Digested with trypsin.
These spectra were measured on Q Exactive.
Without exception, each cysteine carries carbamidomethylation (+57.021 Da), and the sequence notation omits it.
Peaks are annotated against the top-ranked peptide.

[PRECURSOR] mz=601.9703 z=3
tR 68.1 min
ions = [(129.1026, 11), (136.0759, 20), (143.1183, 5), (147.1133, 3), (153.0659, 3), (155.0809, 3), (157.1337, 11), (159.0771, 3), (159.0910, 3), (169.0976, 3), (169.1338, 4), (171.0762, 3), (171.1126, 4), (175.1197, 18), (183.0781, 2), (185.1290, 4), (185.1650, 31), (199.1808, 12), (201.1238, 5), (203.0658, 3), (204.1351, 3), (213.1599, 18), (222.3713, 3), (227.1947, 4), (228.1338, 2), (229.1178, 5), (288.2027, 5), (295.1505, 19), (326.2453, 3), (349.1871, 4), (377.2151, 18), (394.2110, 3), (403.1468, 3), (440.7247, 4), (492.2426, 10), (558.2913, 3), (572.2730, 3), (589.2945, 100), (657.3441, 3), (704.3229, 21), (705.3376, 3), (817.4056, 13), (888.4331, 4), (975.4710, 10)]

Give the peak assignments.
* 175.12 = y1
* 377.22 = y3
* 492.24 = y4
* 589.29 = y5
* 295.15 = y5 2+
* 704.32 = y6
* 817.41 = y7
* 888.43 = y8
* 975.47 = y9
* 213.16 = b2
* 326.25 = b3
* 657.34 = b6
* 572.27 = y5-NH3
* 185.17 = a2
* 157.13 = AL-CO internal
* 159.08 = SA internal
* 185.13 = AL internal
* 201.12 = LS internal
* 203.07 = SD internal
* 229.12 = LD internal
* 403.15 = SDEA internal

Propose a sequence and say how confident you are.
VLLSDEATSALDPDTTR
Match confidence: 99%
Other possibilities: none in contention

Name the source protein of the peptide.
Cell division ATP-binding protein FtsE (Pden_4306, A1BA26), residues 195 to 211.